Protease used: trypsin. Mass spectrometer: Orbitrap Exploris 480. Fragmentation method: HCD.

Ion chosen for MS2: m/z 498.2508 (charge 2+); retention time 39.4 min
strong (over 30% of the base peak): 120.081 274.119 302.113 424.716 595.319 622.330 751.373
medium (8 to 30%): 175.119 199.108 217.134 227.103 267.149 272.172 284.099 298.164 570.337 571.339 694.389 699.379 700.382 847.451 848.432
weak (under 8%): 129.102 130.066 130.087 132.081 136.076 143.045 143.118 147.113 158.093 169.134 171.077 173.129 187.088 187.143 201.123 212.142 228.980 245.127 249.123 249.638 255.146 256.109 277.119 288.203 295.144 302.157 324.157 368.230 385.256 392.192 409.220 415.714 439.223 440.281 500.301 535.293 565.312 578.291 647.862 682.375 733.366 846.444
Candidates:
1. FPEGGVSFR: 99%
Modified residues: none | Theoretical neutral mass: 994.4872 Da | Backbone bonds with an ion: 6 of 8 | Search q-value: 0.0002 | Order not shown by the fragments: G5-V6, S7-F8
Ion assignments: 120.081 = imm(F) | 158.093 = y(1)-NH3 | 175.119 = y(1) | 217.134 = a(2) | 245.127 = b(2) | 392.192 = y(3)-NH3 | 409.220 = y(3) | 415.714 = y(8)-H2O^2 | 424.716 = y(8)^2 | 565.312 = y(5) | 622.330 = y(6) | 733.366 = y(7)-H2O | 751.373 = y(7) | 848.432 = y(8)